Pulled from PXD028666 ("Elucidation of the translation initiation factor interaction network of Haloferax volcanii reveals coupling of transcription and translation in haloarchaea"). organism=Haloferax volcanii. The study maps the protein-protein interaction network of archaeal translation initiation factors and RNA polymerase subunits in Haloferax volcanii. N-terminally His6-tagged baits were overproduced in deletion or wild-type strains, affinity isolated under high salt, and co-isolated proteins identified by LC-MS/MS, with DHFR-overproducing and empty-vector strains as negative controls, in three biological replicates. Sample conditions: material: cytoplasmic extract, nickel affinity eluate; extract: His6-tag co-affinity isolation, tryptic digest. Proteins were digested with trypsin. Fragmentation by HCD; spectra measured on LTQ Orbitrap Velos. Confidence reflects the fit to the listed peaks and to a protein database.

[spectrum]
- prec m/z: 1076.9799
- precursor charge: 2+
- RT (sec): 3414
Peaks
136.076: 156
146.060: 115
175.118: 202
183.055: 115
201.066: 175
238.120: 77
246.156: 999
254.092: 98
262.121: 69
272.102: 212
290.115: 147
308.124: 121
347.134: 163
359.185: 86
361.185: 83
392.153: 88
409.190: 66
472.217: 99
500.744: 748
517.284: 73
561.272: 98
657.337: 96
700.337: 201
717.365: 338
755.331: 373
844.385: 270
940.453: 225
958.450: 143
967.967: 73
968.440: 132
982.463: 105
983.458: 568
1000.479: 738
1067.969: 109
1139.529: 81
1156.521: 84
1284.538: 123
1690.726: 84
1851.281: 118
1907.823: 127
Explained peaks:
136.076	immonium Y
175.118	y1
246.156	y2
262.121	a2
272.102	b2-18
290.115	b2
308.124	SGY internal
347.134	b3
361.185	y3
472.217	DAER internal
517.284	y4
700.337	y6-17
717.365	y6
982.463	y9-18
983.458	y9-17
1000.479	y9
1067.969	p-18^2
1284.538	y12-17
1690.726	y16-17
1907.823	b18
Interpretation: W[+31.9898]AGVSGYVEGDPADAERDAR [uncertain]